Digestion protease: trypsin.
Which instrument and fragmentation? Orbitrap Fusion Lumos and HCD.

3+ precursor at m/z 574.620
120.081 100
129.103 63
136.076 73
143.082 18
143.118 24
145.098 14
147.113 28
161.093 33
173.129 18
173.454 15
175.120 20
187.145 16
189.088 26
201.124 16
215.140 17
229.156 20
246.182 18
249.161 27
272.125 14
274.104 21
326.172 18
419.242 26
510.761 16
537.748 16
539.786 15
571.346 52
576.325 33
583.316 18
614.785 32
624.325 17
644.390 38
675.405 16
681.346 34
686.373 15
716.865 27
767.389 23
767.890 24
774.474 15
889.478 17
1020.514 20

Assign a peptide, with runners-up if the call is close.
TSTANNIMNMPKPFR - 99%

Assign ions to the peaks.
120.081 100 imm. F
129.103 63 ?
136.076 73 ?
143.082 18 ?
143.118 24 ?
145.098 14 ?
147.113 28 ?
161.093 33 a2
173.129 18 ?
173.454 15 ?
175.120 20 y1
187.145 16 ?
189.088 26 b2
201.124 16 ?
215.140 17 ?
229.156 20 ?
246.182 18 ?
249.161 27 ?
272.125 14 b3-H2O
274.104 21 ?
326.172 18 ?
419.242 26 y3
510.761 16 y8++
537.748 16 ?
539.786 15 ?
571.346 52 ?
576.325 33 ?
583.316 18 ?
614.785 32 ?
624.325 17 y10++
644.390 38 y5
675.405 16 ?
681.346 34 y11++
686.373 15 ?
716.865 27 y12++
767.389 23 y13++
767.890 24 y13++ iso1
774.474 15 ?
889.478 17 y7
1020.514 20 y8